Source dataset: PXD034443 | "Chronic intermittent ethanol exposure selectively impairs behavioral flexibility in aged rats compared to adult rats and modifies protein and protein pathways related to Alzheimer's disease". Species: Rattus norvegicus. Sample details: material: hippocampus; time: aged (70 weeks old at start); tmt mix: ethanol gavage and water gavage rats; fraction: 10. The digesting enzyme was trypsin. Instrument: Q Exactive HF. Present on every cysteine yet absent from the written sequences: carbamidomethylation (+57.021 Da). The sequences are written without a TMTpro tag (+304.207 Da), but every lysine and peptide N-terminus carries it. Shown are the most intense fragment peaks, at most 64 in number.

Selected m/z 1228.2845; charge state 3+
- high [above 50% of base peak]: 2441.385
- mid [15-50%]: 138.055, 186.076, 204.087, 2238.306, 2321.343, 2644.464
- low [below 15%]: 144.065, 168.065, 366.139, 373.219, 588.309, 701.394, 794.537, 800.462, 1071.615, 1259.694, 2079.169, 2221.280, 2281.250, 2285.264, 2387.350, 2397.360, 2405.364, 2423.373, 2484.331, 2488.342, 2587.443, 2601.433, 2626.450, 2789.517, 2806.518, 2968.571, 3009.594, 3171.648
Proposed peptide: GKAN[Glycan:HexNAc4Hex3Fuc1]STGTLVITNPTR - 90%
Mods: an N-glycan of composition HexNAc4Hex3Fuc1 on N4
Elemental formula: C140[13C]14H262N28[15N]4O69
Calculated mass: 3681.8327 Da
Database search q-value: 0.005
Organism: Rattus norvegicus
Precursor neutral mass: 3681.832 Da
Marked peaks: 138.06: ox HexNAc fragment | 144.07: ox HexNAc fragment | 168.07: ox HexNAc-2H2O | 186.08: ox HexNAc-H2O | 204.09: ox HexNAc | 366.14: ox HexHexNAc | 373.22: y3 | 588.31: y5 | 701.39: y6 | 794.54: b2 | 800.46: y7 | 1071.62: y10 | 1259.69: y12 | 2238.31: Y0 | 2441.39: Y1 | 2587.44: Y1+Fuc | 2644.46: Y2 | 2806.52: Y3 | 2968.57: Y4